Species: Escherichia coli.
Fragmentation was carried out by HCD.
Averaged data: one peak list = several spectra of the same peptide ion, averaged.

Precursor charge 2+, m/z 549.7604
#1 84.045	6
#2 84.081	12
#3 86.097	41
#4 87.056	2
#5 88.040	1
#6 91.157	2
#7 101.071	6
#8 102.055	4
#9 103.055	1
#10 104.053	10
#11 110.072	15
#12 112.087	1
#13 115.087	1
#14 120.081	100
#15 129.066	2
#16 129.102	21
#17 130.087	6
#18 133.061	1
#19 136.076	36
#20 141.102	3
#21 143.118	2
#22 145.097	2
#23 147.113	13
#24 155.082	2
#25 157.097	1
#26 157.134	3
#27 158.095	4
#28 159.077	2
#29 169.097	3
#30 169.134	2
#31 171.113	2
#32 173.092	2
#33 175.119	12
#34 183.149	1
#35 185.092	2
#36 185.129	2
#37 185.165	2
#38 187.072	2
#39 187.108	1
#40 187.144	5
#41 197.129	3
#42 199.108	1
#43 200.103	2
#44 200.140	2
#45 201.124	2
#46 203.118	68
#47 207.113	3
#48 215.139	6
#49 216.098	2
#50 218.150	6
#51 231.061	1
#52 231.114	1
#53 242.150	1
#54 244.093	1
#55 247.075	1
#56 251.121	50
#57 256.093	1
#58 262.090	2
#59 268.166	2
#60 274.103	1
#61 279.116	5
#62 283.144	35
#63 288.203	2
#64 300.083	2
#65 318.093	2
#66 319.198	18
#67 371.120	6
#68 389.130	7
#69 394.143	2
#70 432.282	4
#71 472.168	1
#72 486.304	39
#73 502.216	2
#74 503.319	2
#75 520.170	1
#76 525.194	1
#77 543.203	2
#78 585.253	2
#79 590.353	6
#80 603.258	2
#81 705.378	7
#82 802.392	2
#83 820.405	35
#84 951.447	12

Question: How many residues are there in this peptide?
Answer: 10 amino acid residues.

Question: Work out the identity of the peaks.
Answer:
y1	147.113
y2	218.150
y3	319.198
y4	432.282
y5	503.319
y6	590.353
y7	705.378
y8	820.405
y9	951.447
b2	279.116
b3	394.143
y1-H2O	129.102
y1-NH3	130.087
y2-H2O	200.140
y2-NH3	201.124
y8-H2O	802.392
a2	251.121
int. TA-CO	145.097
int. TA-H2O	155.082
int. AI-CO	157.134
int. SA	159.077
int. TA	173.092
int. AI	185.129
int. IT-CO	187.144
int. IT-H2O	197.129
int. IT	215.139
int. DD	231.061
int. MD	247.075
int. DSA-H2O	256.093
int. DSA	274.103
int. DDS-H2O	300.083
int. DDS	318.093
int. DDSA	389.130
immonium K-NH3	84.081
immonium L/I	86.097
immonium D	88.040
immonium M	104.053
immonium F	120.081

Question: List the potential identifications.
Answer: FMDDSAITAK
ID confidence: confident

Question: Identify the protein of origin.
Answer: Osmotically-inducible protein Y (osmY, P0AFH8), residues 53 to 62.

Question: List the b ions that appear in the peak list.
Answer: b2 and b3.

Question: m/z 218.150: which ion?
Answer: At m/z 218.150: y2, corresponding to the last 2 residues (AK), charge 1+.

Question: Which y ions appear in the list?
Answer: y1, y2, y3, y4, y5, y6, y7, y8 and y9.